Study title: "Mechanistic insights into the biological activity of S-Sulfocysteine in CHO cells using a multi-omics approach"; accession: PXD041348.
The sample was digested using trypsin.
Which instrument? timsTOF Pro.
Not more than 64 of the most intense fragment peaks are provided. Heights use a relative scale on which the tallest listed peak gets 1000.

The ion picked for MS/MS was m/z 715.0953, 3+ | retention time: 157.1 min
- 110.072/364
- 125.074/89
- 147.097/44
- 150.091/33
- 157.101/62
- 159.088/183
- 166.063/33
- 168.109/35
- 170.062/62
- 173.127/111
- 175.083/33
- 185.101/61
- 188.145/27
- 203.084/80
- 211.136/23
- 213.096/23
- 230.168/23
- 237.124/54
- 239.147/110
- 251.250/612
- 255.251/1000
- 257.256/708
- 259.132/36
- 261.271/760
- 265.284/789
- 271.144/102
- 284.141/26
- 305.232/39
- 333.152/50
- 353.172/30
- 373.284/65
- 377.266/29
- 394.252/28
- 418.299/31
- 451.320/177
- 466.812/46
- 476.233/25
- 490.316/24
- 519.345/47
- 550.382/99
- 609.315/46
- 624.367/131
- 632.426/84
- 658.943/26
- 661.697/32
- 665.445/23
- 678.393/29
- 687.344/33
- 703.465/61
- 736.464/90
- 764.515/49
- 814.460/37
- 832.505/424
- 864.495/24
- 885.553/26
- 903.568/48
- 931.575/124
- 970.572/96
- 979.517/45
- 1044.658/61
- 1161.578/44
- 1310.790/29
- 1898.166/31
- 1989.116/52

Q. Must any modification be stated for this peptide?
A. Yes, this peptide carries a TMTpro tag on the N-terminus and a TMTpro tag on K13.

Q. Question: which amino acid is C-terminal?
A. Lysine (K)

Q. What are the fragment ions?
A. 110.072 = H immonium | 418.299 = b1+ | 451.320 = y1+ | 519.345 = b2+ | 550.382 = y2+ | 632.426 = b3+ | 703.465 = b4+ | 736.464 = y3+ | 832.505 = b5+ | 931.575 = b6+ | 970.572 = y5+ | 1044.658 = b7+

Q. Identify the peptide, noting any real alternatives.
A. (+304.21)-LTLAEVLEHPWVK(+304.21)
Match probability: 0.99
Not ruled out: none

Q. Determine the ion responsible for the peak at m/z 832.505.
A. Peak at m/z 832.505, assigned b5+: the first 5 residues (LTLAE), charge 1+.

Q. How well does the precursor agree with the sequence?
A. By calculation the m/z is 715.0972, which means an error of -2.7 ppm.